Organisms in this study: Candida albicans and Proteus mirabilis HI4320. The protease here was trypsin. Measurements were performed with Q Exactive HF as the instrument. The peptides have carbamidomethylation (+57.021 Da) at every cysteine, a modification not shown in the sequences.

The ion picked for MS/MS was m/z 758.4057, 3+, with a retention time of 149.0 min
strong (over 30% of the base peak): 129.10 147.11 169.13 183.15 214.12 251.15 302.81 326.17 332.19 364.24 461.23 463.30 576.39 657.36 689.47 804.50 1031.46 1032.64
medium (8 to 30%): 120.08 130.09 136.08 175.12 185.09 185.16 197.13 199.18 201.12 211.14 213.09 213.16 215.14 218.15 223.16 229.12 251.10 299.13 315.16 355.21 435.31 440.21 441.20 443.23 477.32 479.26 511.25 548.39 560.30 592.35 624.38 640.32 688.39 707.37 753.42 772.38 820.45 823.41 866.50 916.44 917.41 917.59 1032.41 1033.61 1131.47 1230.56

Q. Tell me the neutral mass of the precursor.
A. The expression (m/z − 1.00728) × 3 evaluates to 2272.195 Da.

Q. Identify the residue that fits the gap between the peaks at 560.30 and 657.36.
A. The difference is 97.06, which corresponds to proline (P), residue mass 97.05.

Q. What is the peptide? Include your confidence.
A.
1. VLLHLIDIDPIDGSDPVENAK | almost certain

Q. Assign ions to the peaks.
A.
ion	m/z
y6	657.36
internal IDP	326.17
y10	1031.46
b5	576.39
b7	804.50
b4	463.30
internal LLH	364.24
b6	689.47
y1-18	129.10
y4	461.23
y3	332.19
y1	147.11
a2	185.16
internal LLHL	477.32
y9	916.44
a5	548.39
y2-17	201.12
b8	917.59
b2	213.16
y1-17	130.09
internal HLID	479.26
internal PVENA	511.25
y7	772.38
y5	560.30
internal PVEN	440.21
y4-18	443.23
a4	435.31
y3-17	315.16
y2	218.15
y6-17	640.32

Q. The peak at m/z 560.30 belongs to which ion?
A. The signal at m/z 560.30 is annotated y5: the last 5 residues (VENAK), charge 1+.

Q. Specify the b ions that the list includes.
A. b2, b4, b5, b6, b7 and b8.